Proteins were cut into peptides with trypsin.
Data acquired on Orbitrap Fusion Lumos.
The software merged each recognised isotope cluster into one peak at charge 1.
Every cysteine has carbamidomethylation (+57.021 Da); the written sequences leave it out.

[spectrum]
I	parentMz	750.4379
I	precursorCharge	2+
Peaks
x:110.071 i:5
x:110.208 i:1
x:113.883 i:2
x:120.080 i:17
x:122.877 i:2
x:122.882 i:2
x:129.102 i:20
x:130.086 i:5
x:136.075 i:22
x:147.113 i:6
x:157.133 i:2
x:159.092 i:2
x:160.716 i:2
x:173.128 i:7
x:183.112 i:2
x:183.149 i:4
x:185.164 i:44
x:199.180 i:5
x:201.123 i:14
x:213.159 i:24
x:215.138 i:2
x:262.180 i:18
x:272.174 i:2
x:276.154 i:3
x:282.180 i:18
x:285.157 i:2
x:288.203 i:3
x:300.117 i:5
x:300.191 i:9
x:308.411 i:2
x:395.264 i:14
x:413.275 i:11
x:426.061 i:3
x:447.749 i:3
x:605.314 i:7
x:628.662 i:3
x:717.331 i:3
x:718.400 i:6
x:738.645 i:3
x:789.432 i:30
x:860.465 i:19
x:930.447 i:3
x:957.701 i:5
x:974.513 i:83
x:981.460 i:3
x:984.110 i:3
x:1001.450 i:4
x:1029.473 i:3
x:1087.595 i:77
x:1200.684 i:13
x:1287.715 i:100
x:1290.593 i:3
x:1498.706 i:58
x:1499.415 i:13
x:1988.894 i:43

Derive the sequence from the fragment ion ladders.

The precursor m/z of 750.4379 at charge 2+ translates to a neutral mass of 1498.861 Da.

Starting from water plus a proton (19.018), the y series reads from the C-terminus:
y1 147.113: +128.095 = K
y2 276.154: +129.041 = E
y? 605.314: +329.160 = an unresolved gap
y? 718.400: +113.086 = L/I
y? 789.432: +71.032 = A
y? 860.465: +71.033 = A
y? 974.513: +114.048 = N
y? 1087.595: +113.082 = L/I
y? 1200.684: +113.089 = L/I
y? 1287.715: +87.031 = S
Subtracting the last y ion from MH+: 212.15 = a gap that may be L/I + V (this step gives no order)

The b series goes from the N-terminus, and its starting value is a proton (1.007):
b2 213.159: +212.152 = a gap that may be L/I + V (this step gives no order)
b3 300.191: +87.032 = S
b4 413.275: +113.084 = L/I

Reading, N- to C-terminus: <gap 212.152>SLLNAAL<gap 329.160>EK (unresolved stretches are given as masses). Leu and Ile weigh the same, so both are written L.

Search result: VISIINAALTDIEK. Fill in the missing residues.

VI accounts for the 212.152 gap (calc. 212.152).
TDI accounts for the 329.160 gap (calc. 329.159).
The peptide's calculated mass is 1498.861 Da.

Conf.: 99%
Annotated peaks: y1-H2O 129.102; y1-NH3 130.086; y1 147.113; internal IS-CO 173.128; internal IS-H2O 183.112; a2 185.164; internal IS 201.123; b2 213.159; internal LT 215.138; y2 276.154; b3-H2O 282.180; b3 300.191; b4-H2O 395.264; b4 413.275; y5 605.314; y6 718.400; y7 789.432; y8 860.465; y9 974.513; y10 1087.595; y11 1200.684; y12 1287.715